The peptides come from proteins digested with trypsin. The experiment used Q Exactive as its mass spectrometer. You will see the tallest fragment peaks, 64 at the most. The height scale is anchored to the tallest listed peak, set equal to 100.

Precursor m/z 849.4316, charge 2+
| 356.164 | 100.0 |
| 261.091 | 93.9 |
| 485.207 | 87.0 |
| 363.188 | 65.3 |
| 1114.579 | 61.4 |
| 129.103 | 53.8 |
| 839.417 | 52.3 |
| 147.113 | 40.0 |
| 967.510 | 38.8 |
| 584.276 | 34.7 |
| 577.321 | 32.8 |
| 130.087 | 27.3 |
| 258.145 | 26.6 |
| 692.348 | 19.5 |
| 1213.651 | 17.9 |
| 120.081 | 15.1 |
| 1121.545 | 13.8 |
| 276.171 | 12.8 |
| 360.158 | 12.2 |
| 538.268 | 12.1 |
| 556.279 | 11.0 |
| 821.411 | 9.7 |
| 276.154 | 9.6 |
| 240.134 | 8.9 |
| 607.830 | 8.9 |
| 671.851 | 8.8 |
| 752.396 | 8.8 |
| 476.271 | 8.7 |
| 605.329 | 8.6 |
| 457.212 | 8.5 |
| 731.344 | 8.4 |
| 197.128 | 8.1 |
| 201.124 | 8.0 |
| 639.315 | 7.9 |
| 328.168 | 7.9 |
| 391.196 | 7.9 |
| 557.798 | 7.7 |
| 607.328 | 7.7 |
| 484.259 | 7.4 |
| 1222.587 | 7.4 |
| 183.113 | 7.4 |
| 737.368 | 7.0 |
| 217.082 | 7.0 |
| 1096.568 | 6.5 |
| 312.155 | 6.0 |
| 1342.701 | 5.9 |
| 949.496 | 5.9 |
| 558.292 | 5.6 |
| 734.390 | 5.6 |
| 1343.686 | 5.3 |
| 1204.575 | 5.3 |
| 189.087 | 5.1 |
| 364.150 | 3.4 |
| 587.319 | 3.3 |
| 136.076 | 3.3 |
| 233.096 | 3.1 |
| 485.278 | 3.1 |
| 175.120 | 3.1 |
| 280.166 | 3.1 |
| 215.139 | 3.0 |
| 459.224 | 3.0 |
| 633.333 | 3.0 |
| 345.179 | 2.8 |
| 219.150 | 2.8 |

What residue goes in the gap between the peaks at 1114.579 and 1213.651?
With a residue mass of 99.068, valine (V) matches the gap of 99.072.

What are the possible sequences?
(pyro)-QLMEVFKFDTISEK (very high, 99%)

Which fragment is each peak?
120.08 = immonium F, 129.10 = y1-H2O, 130.09 = y1-NH3, 147.11 = y1, 183.11 = int(IS-H2O), 189.09 = int(DT-CO), 197.13 = a2, 201.12 = int(IS), 215.14 = int(TI), 217.08 = int(DT), 233.10 = int(ME-CO), 258.15 = y2-H2O, 261.09 = int(ME), 276.15 = y2, 276.17 = int(FK), 328.17 = a3, 345.18 = y3-H2O, 356.16 = b3, 360.16 = int(MEV), 363.19 = y3, 364.15 = int(FDT), 391.20 = int(KFD), 457.21 = a4, 476.27 = y4, 484.26 = y8++, 485.21 = b4, 538.27 = int(FKFD), 556.28 = a5, 557.80 = y9++, 577.32 = y5, 584.28 = b5, 607.33 = y10++, 607.83 = y10++ iso1, 671.85 = y11++, 692.35 = y6, 731.34 = b6, 737.37 = y12++, 821.41 = y7-H2O, 839.42 = y7, 949.50 = y8-H2O, 967.51 = y8, 1096.57 = y9-H2O, 1114.58 = y9, 1121.55 = b9, 1204.58 = b10-H2O, 1213.65 = y10, 1222.59 = b10, 1342.70 = y11

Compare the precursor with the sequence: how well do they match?
The error is +6.1 ppm relative to the theoretical m/z of 849.4264.

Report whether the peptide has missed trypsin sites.
No cut occurred after K7, so the count is 1.

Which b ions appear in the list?
b3, b4, b5, b6, b9 and b10.